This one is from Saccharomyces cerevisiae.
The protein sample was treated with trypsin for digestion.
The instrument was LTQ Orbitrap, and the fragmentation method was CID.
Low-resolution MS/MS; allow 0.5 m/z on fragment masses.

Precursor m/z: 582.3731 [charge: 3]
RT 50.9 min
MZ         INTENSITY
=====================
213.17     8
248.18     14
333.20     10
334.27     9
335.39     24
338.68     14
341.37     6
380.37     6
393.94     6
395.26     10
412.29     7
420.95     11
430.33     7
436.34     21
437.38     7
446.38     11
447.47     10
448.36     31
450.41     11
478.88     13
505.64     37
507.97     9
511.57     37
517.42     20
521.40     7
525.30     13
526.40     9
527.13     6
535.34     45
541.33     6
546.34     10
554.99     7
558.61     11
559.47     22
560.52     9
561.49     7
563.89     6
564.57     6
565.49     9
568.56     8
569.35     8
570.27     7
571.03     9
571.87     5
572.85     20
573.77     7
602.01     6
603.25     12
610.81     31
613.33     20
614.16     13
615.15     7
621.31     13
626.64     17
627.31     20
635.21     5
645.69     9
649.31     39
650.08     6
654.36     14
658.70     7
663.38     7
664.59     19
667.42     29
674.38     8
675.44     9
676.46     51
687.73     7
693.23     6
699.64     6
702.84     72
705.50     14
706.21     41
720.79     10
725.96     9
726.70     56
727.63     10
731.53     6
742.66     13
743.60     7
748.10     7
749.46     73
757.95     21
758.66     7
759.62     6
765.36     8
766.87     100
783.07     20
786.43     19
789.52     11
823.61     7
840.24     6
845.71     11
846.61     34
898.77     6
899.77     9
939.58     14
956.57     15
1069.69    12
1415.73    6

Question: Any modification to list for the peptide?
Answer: Yes: a SILAC label on K7 and a SILAC label on K16.

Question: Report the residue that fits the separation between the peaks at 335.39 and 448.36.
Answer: gap=112.97; residue=leucine or isoleucine (L/I); residue mass=113.08

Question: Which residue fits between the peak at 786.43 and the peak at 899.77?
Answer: Peak-to-peak difference 113.34; matches leucine or isoleucine (L/I), residue mass 113.08.

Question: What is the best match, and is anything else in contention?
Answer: VLQALEK[+4.0251]IGIVEISPK[+4.0251]
Match probability: 99%
Alternative assignments: none

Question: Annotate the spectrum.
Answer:
y14^2+	766.87
b14^2+	749.46
y13^2+	702.84
y6	676.46
b10^2+	535.34
b13^2+	706.21
b12^2+	649.31
y8	846.61
y11^2+	610.81
y4	448.36
y12^2+	667.42
y3	335.39
b7	786.43
b9	956.57
b6	654.36
y2	248.18
b5	525.30
b9^2+	478.88
b10	1069.69
y7	789.52
b8^2+	450.41
b4-NH3 or y7^2+	395.26
y10^2+	546.34
b8	899.77
b2	213.17
y15^2+	823.61
y4-H2O	430.33
b4	412.29
y11-H2O^2+	602.01
b7^2+	393.94
b3	341.37